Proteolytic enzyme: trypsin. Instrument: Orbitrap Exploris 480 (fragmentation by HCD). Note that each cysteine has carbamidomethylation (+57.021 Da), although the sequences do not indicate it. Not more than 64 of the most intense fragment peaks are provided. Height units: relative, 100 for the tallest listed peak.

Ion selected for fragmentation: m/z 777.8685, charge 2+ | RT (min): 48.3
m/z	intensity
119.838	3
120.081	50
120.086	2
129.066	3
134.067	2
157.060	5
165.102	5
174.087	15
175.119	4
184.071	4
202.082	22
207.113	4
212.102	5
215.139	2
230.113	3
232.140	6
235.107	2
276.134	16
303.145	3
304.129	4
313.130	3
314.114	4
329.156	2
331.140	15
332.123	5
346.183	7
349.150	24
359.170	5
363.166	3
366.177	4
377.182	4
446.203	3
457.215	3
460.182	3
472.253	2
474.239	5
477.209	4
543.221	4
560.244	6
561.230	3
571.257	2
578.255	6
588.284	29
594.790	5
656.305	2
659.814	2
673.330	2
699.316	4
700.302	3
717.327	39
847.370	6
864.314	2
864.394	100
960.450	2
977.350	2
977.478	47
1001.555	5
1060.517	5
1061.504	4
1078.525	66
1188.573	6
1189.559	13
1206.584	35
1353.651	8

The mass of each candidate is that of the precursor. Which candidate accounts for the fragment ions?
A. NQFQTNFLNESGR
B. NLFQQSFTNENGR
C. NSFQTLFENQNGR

C fits best. The b and y ions that match come to 2 for A, 3 for B and 16 for C.

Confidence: 0.99
Annotation: immonium F (120.08), a2+ (174.09), y1+ (175.12), b2-H2O+ (184.07), b2+ (202.08), int(SF-CO) (207.11), int(QT-H2O) (212.10), int(TL) (215.14), int(QT) (230.11), y2+ (232.14), int(SF) (235.11), int(FQ) (276.13), y3-NH3+ (329.16), b3-H2O+ (331.14), b3-NH3+ (332.12), y3+ (346.18), b3+ (349.15), y6++ (359.17), int(SFQ) (363.17), int(FQT) (377.18), y4-NH3+ (457.22), b4-NH3+ (460.18), y4+ (474.24), b4+ (477.21), b5-H2O+ (560.24), b5-NH3+ (561.23), y5-NH3+ (571.26), b5+ (578.26), y5+ (588.28), y10-H2O++ (594.79), b6-H2O+ (673.33), y6-H2O+ (699.32), y6-NH3+ (700.30), y6+ (717.33), y7-NH3+ (847.37), y7+ (864.39), y8-NH3+ (960.45), y8+ (977.48), y9-H2O+ (1060.52), y9-NH3+ (1061.50), y9+ (1078.53), y10-H2O+ (1188.57), y10-NH3+ (1189.56), y10+ (1206.58), y11+ (1353.65)